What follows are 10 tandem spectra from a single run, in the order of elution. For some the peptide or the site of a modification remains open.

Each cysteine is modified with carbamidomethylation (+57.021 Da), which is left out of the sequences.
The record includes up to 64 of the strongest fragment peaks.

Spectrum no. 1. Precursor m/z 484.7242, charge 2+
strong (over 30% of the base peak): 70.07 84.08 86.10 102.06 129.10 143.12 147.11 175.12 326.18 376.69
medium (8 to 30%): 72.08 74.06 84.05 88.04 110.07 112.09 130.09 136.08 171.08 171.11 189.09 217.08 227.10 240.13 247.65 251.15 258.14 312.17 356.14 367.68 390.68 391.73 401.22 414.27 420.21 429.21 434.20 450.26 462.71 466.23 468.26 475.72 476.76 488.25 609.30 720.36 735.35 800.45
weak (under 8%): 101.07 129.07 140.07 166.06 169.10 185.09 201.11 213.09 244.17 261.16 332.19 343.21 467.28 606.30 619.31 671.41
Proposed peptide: TDEEYRR, probability 95%
Modified residues: none | Molecular formula: C39H61N13O16 | Error: -2.1 ppm | Matched intensity: 33% | Cleavages seen: 4 of 6 | Protein's organism: Saccharomyces cerevisiae
Marked peaks:
74.06,a1
84.05,E-H2O immonium
88.04,D immonium
102.06,E immonium
112.09,R-NH3 immonium
136.08,Y immonium
175.12,y1
189.09,a2
217.08,b2
312.17,y4 2+
367.68,y5-H2O 2+
376.69,y5 2+
434.20,y6 2+
475.72,p-H2O 2+
606.30,y4-NH3
735.35,y5-NH3

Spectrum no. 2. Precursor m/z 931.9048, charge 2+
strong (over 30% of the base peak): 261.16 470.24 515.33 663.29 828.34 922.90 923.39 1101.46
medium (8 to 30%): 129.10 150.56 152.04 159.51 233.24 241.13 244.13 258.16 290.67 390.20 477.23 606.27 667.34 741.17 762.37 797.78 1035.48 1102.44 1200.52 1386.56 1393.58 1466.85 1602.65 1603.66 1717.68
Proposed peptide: TRPDNEDTGDVGESENK, probability 99%
Modified residues: none | Molecular formula: C72H115N23O35 | Error: +1.3 ppm | Matched intensity: 69% | Cleavages seen: 9 of 16 | Protein's organism: Saccharomyces cerevisiae
Marked peaks:
129.10,y1-H2O
241.13,b2-NH3
244.13,y2-NH3
258.16,b2
261.16,y2
390.20,y3
470.24,b4
477.23,y4
606.27,y5
663.29,y6
762.37,y7
828.34,b7
922.90,p-H2O 2+
923.39,p-NH3 2+
1035.48,y10
1101.46,b10
1200.52,b11
1386.56,b13
1393.58,y13
1602.65,b15
1603.66,b15 isotope

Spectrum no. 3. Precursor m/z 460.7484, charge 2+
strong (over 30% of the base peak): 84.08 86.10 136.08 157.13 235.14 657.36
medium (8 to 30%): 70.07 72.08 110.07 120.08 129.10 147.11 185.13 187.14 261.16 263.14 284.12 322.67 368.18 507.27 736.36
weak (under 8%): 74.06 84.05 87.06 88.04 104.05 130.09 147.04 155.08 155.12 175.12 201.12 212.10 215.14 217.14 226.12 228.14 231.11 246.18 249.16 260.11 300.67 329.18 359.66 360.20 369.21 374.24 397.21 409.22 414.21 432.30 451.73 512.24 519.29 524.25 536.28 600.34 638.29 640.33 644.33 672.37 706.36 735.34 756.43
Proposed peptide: AIAELM[+15.9949]TR, probability 45%
Marked peaks:
74.06,T immonium
84.05,E-H2O immonium
86.10,L/I immonium
104.05,M immonium
157.13,a2
175.12,y1
185.13,b2
536.28,y4
672.37,y6-CH4SO
736.36,y6

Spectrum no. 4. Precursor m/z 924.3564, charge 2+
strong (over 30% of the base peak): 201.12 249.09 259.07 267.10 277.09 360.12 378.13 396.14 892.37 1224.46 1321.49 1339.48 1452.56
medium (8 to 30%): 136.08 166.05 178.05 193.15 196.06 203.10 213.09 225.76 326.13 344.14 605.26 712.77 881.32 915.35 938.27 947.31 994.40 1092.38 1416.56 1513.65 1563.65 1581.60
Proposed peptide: EVDYKDDEDDDIEM[+15.9949]T, probability 90%
Modified residues: oxidation on M14 | Molecular formula: C74H110N16O37S | Error: +2.4 ppm | Matched intensity: 62% | Cleavages seen: 6 of 14 | Protein's organism: Saccharomyces cerevisiae
Marked peaks:
136.08,Y immonium
201.12,a2
203.10,y2-CH4SO
249.09,y2-H2O
259.07,int EM[+15.9949]-H2O
267.10,y2
277.09,int EM[+15.9949]
326.13,b3-H2O
344.14,b3
378.13,y3-H2O
396.14,y3
915.35,p-H2O 2+
994.40,b8
1224.46,b10
1339.48,b11
1452.56,b12
1581.60,b13

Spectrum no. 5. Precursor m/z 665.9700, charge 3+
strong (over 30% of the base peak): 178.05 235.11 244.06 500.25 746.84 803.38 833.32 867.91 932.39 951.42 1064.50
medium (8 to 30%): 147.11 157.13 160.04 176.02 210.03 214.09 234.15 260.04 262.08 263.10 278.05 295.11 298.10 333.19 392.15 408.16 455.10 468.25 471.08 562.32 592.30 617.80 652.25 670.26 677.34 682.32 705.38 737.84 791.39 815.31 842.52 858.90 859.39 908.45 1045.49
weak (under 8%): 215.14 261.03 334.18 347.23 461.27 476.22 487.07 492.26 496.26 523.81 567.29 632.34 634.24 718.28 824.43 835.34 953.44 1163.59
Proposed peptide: HCPSSTYVICNDTNLSK, probability 99%
Modified residues: only the fixed ones | Molecular formula: C82H130N24O30S2 | Error: +2.8 ppm | Matched intensity: 30% | Cleavages seen: 12 of 16 | Protein's organism: Saccharomyces cerevisiae
Marked peaks:
147.11,y1
234.15,y2
298.10,b2
347.23,y3
408.16,b7-H2O 2+
461.27,y4
476.22,y8 2+
562.32,y5
652.25,b6-H2O
670.26,b6
677.34,y6
791.39,y7
815.31,b7-H2O
833.32,b7
932.39,b8
951.42,y8
1045.49,b9
1064.50,y9

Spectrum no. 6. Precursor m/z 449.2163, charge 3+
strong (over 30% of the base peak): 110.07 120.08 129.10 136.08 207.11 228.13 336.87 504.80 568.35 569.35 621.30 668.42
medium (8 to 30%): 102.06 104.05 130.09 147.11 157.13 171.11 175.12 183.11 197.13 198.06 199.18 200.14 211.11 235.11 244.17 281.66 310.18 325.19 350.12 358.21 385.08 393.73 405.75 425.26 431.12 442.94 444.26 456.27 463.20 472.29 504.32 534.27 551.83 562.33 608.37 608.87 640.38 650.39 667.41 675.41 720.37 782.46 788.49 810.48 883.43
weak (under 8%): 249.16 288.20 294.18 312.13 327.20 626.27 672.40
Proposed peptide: M[+15.9949]MALYVSSHYK, probability 65% / MM[+15.9949]ALYVSSHYK, probability 35%
Protein's organism: Saccharomyces cerevisiae
Marked peaks (first sequence):
104.05,M immonium
110.07,H immonium
129.10,y1-H2O
130.09,y1-NH3
136.08,Y immonium
147.11,y1
310.18,y2
312.13,int SSH
350.12,b3
463.20,b4
534.27,y4
621.30,y5
626.27,b5
720.37,y6
883.43,y7
Probably mixed in: LNVPLNPK, 2+, precursor 447.77. Ions: b2 228.13, y2 244.17, b3 327.20, y3 358.21, y5 568.35, y6 667.41

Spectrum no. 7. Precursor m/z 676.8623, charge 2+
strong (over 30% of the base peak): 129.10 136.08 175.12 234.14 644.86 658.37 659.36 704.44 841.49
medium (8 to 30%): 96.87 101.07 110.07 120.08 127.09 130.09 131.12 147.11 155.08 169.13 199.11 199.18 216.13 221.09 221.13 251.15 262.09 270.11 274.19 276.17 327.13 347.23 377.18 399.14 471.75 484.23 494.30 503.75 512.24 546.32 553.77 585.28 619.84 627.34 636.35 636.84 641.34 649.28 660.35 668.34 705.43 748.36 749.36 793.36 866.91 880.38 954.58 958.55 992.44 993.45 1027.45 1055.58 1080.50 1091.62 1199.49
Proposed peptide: NM[+15.9949]HLHPLFLSK, probability 99%
Modified residues: oxidation on M2 | Molecular formula: C62H97N17O15S | Error: +2.2 ppm | Matched intensity: 43% | Cleavages seen: 9 of 10 | Protein's organism: Saccharomyces cerevisiae
Marked peaks:
110.07,H immonium
120.08,F immonium
129.10,y1-H2O
130.09,y1-NH3
147.11,y1
216.13,y2-H2O
234.14,y2
262.09,b2
347.23,y3
399.14,b3
484.23,a4
494.30,y4
503.75,b8 2+
512.24,b4
546.32,y9 2+
619.84,y10 2+
644.86,p-CH4SO 2+
649.28,b5
668.34,p-NH3 2+
704.44,y6
841.49,y7
954.58,y8
1055.58,b9-CH4SO
1091.62,y9

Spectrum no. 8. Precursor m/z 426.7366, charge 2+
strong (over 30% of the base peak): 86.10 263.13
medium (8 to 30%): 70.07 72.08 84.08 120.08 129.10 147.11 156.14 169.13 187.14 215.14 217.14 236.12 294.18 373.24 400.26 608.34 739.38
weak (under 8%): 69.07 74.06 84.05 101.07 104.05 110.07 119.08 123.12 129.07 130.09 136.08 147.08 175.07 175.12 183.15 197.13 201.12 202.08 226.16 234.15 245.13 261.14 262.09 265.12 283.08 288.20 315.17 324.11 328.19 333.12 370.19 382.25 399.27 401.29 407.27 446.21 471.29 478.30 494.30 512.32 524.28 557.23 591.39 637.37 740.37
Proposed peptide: IMSNLFK, probability 50% / TCIAIFK, probability 15%
Marked peaks (first sequence):
84.08,K-NH3 immonium
86.10,L/I immonium
104.05,M immonium
120.08,F immonium
129.10,y1-H2O
130.09,y1-NH3
147.11,y1
217.14,a2
294.18,y2
315.17,int SNL
333.12,int MSN
370.19,y6 2+
407.27,y3
446.21,b4
608.34,y5
739.38,y6

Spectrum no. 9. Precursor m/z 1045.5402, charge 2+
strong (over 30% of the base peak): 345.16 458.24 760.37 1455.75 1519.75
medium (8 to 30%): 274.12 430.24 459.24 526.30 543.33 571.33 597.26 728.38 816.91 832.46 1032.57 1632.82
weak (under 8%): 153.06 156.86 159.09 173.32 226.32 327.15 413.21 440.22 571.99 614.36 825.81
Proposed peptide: SWALLPNM[+15.9949]ETVLNSLTER, probability 90%
Modified residues: oxidation on M8 | Molecular formula: C91H148N24O30S | Error: +6.9 ppm | Matched intensity: 84% | Cleavages seen: 6 of 17 | Protein's organism: Saccharomyces cerevisiae
Marked peaks:
159.09,W immonium
274.12,b2
327.15,b3-H2O
345.16,b3
430.24,a4
440.22,b4-H2O
458.24,b4
543.33,a5
571.33,b5
728.38,y13-CH4SO 2+
760.37,y13 2+
816.91,y14 2+
832.46,y7
1032.57,y9
1455.75,y13-CH4SO
1519.75,y13
1632.82,y14

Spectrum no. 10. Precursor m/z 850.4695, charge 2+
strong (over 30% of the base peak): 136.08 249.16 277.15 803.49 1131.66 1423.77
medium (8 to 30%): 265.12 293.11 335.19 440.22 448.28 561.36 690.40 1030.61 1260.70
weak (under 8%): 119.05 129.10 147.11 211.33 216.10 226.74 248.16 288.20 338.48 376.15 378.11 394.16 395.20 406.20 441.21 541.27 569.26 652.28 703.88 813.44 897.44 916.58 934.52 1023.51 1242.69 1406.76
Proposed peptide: YIYETNILELLSTK, probability 90%
Modified residues: none | Molecular formula: C79H126N16O25 | Error: +9.7 ppm | Matched intensity: 90% | Cleavages seen: 12 of 13 | Protein's organism: Saccharomyces cerevisiae
Marked peaks:
129.10,y1-H2O
136.08,Y immonium
147.11,y1
216.10,int TN
248.16,y2
249.16,a2
265.12,int YE-CO
277.15,b2
293.11,int YE
335.19,y3
394.16,int YET
406.20,int IYE
440.22,b3
448.28,y4
541.27,a4
561.36,y5
569.26,b4
690.40,y6
803.49,y7
897.44,b7
916.58,y8
1030.61,y9
1131.66,y10
1242.69,y11-H2O
1260.70,y11
1406.76,y12-NH3
1423.77,y12

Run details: The sample comes from Saccharomyces cerevisiae. The study asks how nucleocytoplasmic shuttling of the yeast mRNA decay factor Xrn1, imported by the karyopherin Kap120 through two nuclear localization sequences, controls mRNA synthesis and decay. Proteomics runs profile the interactome of FLAG-tagged Xrn1 purified from yeast. Recorded for this sample: treatment: anti-FLAG pull-down (bait Xrn1-FLAG); extract: SDS-PAGE in-gel tryptic digest. Proteins were subjected to digestion with trypsin. Spectra were recorded on Q Exactive using HCD fragmentation.